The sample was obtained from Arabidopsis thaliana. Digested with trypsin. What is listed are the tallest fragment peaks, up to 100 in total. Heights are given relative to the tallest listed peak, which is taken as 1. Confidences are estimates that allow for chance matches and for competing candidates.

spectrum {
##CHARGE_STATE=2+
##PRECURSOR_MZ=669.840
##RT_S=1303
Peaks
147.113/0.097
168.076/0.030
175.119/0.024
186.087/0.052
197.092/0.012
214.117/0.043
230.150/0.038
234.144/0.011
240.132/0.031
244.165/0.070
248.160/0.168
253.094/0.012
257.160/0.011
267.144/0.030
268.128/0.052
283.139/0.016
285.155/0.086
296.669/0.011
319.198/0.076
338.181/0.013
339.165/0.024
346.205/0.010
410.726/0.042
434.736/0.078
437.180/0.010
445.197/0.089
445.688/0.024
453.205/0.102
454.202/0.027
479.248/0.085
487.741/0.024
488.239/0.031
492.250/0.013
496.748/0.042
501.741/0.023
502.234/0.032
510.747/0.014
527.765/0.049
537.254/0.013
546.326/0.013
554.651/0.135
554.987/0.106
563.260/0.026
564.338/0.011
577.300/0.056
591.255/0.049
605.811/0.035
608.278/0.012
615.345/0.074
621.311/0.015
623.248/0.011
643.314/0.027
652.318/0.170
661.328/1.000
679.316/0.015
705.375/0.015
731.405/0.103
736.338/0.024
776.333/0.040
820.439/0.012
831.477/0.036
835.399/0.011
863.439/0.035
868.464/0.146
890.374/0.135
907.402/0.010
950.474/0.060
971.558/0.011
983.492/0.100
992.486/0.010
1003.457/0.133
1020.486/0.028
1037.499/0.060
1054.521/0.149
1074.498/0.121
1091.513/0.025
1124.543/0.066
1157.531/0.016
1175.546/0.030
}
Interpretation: QGVADHANNLATK
Assignment confidence: 99%
Modified residues: none
Elemental formula: C55H91N19O20
Explained intensity: 72%
Bonds covered: 12 of 12
Residues the ladder does not order: none
Interpreted peaks: y1 = 147.11 | b2-H2O = 168.08 | b2 = 186.09 | y2-H2O = 230.15 | y2 = 248.16 | int DH = 253.09 | a3 = 257.16 | b3-H2O = 267.14 | b3-NH3 = 268.13 | b3 = 285.16 | y3 = 319.20 | b4-H2O = 338.18 | b4-NH3 = 339.17 | y8++ = 434.74 | b9-H2O++ = 445.20 | b9-NH3++ = 445.69 | b5-H2O = 453.21 | b9++ = 454.20 | y9++ = 492.25 | b10-H2O++ = 501.74 | b10-NH3++ = 502.23 | b10++ = 510.75 | y10++ = 527.77 | b11-H2O++ = 537.25 | y5 = 546.33 | y11++ = 577.30 | b6-NH3 = 591.26 | y12++ = 605.81 | b6 = 608.28 | precursor-NH3++ = 661.33 | b7 = 679.32 | y7 = 731.41 | b8-NH3 = 776.33 | y8 = 868.46 | b9-NH3 = 890.37 | b9 = 907.40 | y9 = 983.49 | a10 = 992.49 | b10-NH3 = 1003.46 | b10 = 1020.49 | y10-NH3 = 1037.50 | y10 = 1054.52 | b11-NH3 = 1074.50 | b11 = 1091.51 | b12-NH3 = 1175.55